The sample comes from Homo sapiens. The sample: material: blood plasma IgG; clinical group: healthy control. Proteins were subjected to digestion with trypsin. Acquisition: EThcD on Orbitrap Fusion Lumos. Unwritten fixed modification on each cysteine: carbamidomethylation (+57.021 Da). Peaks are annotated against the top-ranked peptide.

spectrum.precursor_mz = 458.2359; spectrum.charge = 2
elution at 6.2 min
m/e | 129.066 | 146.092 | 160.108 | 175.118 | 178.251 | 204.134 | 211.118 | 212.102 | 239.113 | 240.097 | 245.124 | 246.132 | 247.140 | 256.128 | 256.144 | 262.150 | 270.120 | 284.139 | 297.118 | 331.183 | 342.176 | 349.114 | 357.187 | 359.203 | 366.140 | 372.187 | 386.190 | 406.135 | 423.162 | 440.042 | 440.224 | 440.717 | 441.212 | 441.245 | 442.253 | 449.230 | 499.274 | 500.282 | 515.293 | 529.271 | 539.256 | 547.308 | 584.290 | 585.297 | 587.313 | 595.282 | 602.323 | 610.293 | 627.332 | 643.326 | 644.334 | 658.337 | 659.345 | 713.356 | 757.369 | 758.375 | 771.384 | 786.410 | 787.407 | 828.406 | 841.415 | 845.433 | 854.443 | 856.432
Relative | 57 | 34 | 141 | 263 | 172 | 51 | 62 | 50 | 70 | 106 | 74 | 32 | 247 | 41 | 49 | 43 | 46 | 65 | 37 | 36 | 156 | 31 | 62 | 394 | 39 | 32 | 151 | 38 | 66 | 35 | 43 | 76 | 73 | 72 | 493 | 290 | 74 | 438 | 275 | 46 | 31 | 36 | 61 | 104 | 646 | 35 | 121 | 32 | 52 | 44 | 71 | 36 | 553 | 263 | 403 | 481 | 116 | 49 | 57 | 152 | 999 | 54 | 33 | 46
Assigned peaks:
- 175.12: y1
- 262.15: y2
- 359.20: y3
- 515.29: y5
- 602.32: y6
- 659.35: y7
- 787.41: y8
- 246.13: z2
- 442.25: z4
- 499.27: z5
- 643.33: z7
- 771.38: z8
- 146.09: c1
- 758.38: c8
- 245.12: y2-NH3
- 342.18: y3-NH3
- 441.25: y4-NH3
- 585.30: y6-NH3
- 247.14: z2+H
- 500.28: z5+H
- 587.31: z6+H
- 644.33: z7+H
- 239.11: b2-H2O
- 240.10: b2-NH3
- 297.12: b3-NH3
- 539.26: b6-H2O
- 757.37: c8-H
- 449.23: prec-H2O++
Suggested sequence: QQGSGVPSR (99%)
Formula: C36H62N14O14
Calculated monoisotopic mass: 914.4570 Da
Precursor mass error: +0.3 ppm
Bond coverage: 8 of 8
Order not fixed by the main ion series: none